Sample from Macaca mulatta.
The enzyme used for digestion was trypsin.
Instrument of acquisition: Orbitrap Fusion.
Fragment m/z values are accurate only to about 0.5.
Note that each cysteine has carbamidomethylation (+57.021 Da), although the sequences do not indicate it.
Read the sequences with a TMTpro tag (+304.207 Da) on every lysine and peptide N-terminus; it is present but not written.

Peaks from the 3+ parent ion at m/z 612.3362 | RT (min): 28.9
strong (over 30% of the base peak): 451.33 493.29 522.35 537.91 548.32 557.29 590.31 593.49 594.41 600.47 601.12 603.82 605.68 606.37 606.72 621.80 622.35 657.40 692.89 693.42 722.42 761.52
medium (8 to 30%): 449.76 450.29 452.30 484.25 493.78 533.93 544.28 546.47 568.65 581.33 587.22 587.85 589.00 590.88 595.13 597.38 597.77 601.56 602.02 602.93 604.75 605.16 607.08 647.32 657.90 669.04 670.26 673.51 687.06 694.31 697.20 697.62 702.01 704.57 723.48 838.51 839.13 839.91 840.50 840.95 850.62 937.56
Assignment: QNVDHSQEAAK 99%
Modified residues: only the fixed ones; Chemical formula: C65[13C]14H129N19[15N]4O26; Calculated monoisotopic mass: 1833.9830 Da; Mass error: +2.0 ppm; Bonds covered: 8 of 10; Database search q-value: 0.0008; Precursor neutral mass: 1833.987 Da
Ions assigned: b5^2 449.76; y1 451.33; y1 isotope 452.30; b6^2 493.29; y2 522.35; y7^2 537.91; b7^2 557.29; y3 593.49; parent-H2O^3 606.37; b8^2 621.80; b9^2 657.40; b10^2 692.89; y10^2 702.01; y4 722.42; y4 isotope 723.48; b4 761.52; y6 937.56